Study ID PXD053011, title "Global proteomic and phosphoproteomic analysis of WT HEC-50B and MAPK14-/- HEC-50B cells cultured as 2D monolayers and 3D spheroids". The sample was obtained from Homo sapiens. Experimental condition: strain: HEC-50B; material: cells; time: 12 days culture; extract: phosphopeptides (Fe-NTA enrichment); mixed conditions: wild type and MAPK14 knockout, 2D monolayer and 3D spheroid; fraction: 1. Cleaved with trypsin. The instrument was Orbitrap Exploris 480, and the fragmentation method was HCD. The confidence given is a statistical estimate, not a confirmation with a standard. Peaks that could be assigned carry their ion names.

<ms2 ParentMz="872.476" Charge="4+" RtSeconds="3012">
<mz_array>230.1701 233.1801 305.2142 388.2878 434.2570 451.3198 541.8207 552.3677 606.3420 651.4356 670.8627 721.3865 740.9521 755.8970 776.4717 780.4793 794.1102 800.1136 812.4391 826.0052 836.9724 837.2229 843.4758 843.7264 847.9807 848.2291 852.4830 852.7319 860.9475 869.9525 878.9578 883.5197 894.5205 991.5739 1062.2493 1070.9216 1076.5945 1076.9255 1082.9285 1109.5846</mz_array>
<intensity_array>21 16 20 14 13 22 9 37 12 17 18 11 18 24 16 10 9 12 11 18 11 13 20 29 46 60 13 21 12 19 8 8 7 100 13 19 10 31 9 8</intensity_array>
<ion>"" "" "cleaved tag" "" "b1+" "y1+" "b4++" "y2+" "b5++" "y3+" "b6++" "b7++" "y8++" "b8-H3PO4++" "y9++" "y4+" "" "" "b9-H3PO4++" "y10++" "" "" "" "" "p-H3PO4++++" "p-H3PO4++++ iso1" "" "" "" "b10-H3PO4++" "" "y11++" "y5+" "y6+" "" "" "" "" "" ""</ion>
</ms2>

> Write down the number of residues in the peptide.
20 residues long.

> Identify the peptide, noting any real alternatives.
(tmtpro)-ESK(tmtpro)EEETS(ph)IDVAGK(tmtpro)PNEVTK(tmtpro)
Match confidence: good

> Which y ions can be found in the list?
y1, y2, y3, y4, y5, y6, y8, y9, y10 and y11.

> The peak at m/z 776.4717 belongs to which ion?
m/z 776.4717 = y9++; the last 9 residues (AGKPNEVTK), charge 2+.

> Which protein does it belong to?
Monocarboxylate transporter 1 (SLC16A1, P53985), residues 460 to 479.

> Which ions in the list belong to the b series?
b1, b4, b5, b6 and b7.